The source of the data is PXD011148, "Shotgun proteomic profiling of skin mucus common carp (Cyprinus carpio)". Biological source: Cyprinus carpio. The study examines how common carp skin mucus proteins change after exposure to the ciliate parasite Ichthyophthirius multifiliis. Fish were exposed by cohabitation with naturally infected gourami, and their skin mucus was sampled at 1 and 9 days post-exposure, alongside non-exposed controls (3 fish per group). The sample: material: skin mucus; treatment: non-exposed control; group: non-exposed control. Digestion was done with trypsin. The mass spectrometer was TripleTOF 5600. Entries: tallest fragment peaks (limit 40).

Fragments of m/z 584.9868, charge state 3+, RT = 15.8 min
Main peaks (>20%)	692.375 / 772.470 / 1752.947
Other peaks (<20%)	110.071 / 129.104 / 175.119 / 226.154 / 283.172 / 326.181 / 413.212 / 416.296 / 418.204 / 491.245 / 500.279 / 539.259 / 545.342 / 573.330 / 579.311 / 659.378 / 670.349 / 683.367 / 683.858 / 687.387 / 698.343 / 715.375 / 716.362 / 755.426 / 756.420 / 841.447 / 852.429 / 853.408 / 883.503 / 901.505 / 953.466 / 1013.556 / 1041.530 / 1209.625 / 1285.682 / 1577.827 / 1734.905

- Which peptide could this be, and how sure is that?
  RLETTNHELNEKLR
Reliability: high

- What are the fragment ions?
  - 175.119: y1
- 416.296: y3
- 545.342: y4
- 659.378: y5
- 772.470: y6
- 901.505: y7
- 500.279: b4
- 715.375: b6
- 852.429: b7
- 491.245: b8 2+
- 755.426: y6-NH3
- 883.503: y7-H2O
- 698.343: b6-NH3
- 418.204: b7-NH3 2+
- 539.259: b9-NH3 2+
- 579.311: parent-NH3 3+
- 110.071: immonium H

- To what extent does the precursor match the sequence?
  Calculated m/z: 584.9832; error: +6.1 ppm.

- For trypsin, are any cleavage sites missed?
  2 found, after R1 and K12.